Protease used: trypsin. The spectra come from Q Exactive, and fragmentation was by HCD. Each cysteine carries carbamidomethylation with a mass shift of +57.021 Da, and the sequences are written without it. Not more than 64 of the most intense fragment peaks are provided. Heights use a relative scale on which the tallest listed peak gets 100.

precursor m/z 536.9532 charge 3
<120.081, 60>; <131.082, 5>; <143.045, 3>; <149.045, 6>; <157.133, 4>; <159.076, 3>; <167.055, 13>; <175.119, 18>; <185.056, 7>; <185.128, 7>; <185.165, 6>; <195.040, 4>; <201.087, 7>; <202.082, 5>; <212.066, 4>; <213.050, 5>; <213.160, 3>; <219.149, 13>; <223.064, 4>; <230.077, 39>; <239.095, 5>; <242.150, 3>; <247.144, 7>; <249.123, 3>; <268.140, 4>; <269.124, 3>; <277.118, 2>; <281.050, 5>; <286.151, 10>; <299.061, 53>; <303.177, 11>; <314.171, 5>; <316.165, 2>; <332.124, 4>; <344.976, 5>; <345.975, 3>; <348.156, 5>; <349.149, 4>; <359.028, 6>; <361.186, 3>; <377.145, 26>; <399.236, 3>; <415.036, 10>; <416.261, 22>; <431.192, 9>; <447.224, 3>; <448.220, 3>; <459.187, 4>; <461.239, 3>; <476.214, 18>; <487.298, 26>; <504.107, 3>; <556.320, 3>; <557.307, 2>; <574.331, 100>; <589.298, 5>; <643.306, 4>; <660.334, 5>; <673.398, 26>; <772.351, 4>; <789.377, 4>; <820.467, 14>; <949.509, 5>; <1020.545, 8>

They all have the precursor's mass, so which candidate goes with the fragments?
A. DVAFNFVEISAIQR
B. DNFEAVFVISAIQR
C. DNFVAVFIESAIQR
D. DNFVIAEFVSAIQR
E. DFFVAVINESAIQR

Choose D, DNFVIAEFVSAIQR.

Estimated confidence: 0.99
Matched peaks: 574.331 [y5] | 120.081 [imm F] | 230.077 [b2] | 673.398 [y6] | 377.145 [b3] | 487.298 [y4] | 416.261 [y3] | 476.214 [b4] | 175.119 [y1] | 820.467 [y7] | 219.149 [int(FV-28)] | 303.177 [y2] | 286.151 [y2-17] | 1020.545 [y9] | 201.087 [int(AE)] | 247.144 [int(FV)] | 185.128 [int(IA)] | 185.165 [int(VI-28)] | 202.082 [a2] | 949.509 [y8] | 589.298 [b5] | 660.334 [b6] | 131.082 [int(SA-28)] | 348.156 [int(AEF)] | 213.050 [b2-17] | 314.171 [int(IAE)] | 212.066 [b2-18] | 157.133 [int(IA-28)] | 459.187 [b4-17] | 349.149 [a3] | 789.377 [b7] | 772.351 [b7-17] | 643.306 [b6-17] | 399.236 [y3-17] | 361.186 [int(NFV)] | 159.076 [int(SA)] | 213.160 [int(VI)] | 556.320 [y5-18] | 448.220 [a4] | 249.123 [int(EF-28)] | 461.239 [int(IAEF)] | 242.150 [int(IQ)] | 447.224 [int(AEFV)] | 557.307 [y5-17] | 277.118 [int(EF)]